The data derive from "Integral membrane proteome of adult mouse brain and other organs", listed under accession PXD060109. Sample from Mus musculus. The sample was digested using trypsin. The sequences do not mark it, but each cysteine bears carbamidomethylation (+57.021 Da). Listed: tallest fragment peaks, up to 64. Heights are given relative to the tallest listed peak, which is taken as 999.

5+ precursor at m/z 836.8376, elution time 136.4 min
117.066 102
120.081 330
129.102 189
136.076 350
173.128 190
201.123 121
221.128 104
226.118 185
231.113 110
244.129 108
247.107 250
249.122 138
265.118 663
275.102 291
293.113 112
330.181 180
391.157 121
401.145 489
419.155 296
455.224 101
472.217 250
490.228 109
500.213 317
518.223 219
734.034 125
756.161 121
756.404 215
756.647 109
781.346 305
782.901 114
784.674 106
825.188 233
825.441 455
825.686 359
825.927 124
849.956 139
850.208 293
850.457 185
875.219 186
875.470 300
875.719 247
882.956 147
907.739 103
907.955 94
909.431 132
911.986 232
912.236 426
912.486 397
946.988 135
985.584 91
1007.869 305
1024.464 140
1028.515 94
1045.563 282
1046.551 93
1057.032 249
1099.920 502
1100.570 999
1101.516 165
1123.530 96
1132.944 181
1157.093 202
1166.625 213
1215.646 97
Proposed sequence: EYGSVFTVYLGSRPVIVLSGYQTVKEALVDKGEEFSGR
Match probability: 99%
Lower-ranked matches: none close
Modified residues: none | Molecular formula: C190H295N47O59 | Monoisotopic mass: 4179.1528 Da | Cleavages seen: 19 of 37 | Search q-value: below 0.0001 | Precursor neutral mass: 4179.152 Da
Matched peaks: 120.081: Imm-F, 136.076: Imm-Y, 173.128: TV-CO internal, 201.123: TV internal, 221.128: FT-CO internal, 231.113: FT-H2O internal, 244.129: DK internal, 249.122: FT internal, 265.118: a(2), 275.102: b(2)-H2O, 293.113: b(2), 419.155: b(4)-H2O, 455.224: y(8)++, 518.223: b(5)-H2O, 734.034: y(20)+++, 781.346: y(7), 782.901: y(14)++, 875.470: y(24)+++, 882.956: y(16)++, 946.988: y(17)++, 1007.869: y(28)+++, 1024.464: y(9), 1028.515: y(18)++, 1045.563: y(29)+++, 1057.032: y(19)++, 1099.920: y(30)+++, 1123.530: y(10), 1132.944: y(31)+++, 1157.093: y(21)++, 1166.625: y(32)+++, 1215.646: y(33)+++